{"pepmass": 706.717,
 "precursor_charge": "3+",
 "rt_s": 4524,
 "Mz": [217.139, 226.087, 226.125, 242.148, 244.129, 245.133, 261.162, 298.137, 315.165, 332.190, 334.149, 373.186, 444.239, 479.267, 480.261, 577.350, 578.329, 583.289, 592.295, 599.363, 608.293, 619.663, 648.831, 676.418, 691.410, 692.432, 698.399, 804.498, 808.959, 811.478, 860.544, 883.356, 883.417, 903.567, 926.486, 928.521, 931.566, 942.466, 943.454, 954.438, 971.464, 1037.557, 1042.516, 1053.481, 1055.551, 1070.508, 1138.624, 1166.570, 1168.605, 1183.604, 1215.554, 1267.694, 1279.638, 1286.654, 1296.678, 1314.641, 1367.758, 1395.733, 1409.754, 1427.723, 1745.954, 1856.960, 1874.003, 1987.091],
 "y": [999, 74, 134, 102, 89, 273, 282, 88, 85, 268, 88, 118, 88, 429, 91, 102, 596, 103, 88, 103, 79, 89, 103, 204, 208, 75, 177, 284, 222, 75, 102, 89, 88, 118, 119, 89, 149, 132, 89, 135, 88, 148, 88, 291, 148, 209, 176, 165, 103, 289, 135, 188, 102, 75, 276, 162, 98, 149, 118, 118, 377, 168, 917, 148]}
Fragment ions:
332.190 → y3 +ANK
479.267 → y4 +F
578.329 → y5 +V
691.410 → y6 +L
804.498 → y7 +L
903.567 → y8 +V
808.959 → y14++
1745.954 → y15 +E
1874.003 → y16 +Q
1987.091 → y17 +L
245.133 → b2 +ML
373.186 → b3 +Q
1215.554 → b10
608.293 → b10++
1314.641 → b11 +V
1427.723 → b12 +L
244.129 → y2-NH3
315.165 → y3-NH3
1856.960 → y16-NH3
217.139 → a2
Rank 1: MLQEDELREAVLLVFANK (99%)
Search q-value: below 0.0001
Measured neutral mass: 2117.129 Da

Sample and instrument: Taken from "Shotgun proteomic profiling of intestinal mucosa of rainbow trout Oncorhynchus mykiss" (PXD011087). Taxon: Oncorhynchus mykiss. Sample conditions: material: posterior intestinal mucosa; treatment: Yersinia ruckeri biotype 1 (CSF007-82) bath exposure; time: 3 days post exposure; extract: FASP tryptic digest. Proteolysis was carried out with trypsin. Spectra were acquired on TripleTOF 5600.